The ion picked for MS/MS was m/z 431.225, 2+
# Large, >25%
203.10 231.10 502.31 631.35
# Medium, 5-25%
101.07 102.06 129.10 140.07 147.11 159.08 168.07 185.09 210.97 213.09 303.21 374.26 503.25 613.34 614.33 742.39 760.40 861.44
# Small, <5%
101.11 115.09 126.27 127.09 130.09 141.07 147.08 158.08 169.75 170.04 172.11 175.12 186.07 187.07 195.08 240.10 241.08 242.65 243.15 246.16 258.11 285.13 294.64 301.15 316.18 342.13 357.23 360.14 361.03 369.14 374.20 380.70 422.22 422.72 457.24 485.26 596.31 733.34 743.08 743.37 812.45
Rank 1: TEEQARK (confidence 99%)
Molecular formula: C34H60N12O14; Stretches of unproven order: Q4-A5
Labelled peaks: 203.10 is a2; 631.35 is y5; 231.10 is b2; 502.31 is y4; 613.34 is y5-H2O; 861.44 is precursor; 742.39 is y6-H2O; 760.40 is y6; 213.09 is b2-H2O; 102.06 is Imm-E; 101.07 is Imm-Q; 129.10 is y1-H2O; 147.11 is y1; 303.21 is y2; 614.33 is y5-NH3; 130.09 is y1-NH3; 360.14 is b3; 342.13 is b3-H2O; 240.10 is int EQ-H2O; 743.37 is y6-NH3; 316.18 is y5++; 380.70 is y6++; 258.11 is int EQ; 422.22 is precursor-H2O++; 243.15 is y4-NH3++; 357.23 is y3-NH3; 101.11 is Imm-K; 422.72 is precursor-NH3++

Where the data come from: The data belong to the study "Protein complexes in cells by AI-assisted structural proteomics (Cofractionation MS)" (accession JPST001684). Taxonomy: Bacillus subtilis subsp. subtilis str. 168. Sample details: strain: 168. Proteins were cut into peptides with trypsin. Mass spectrometer: Q Exactive.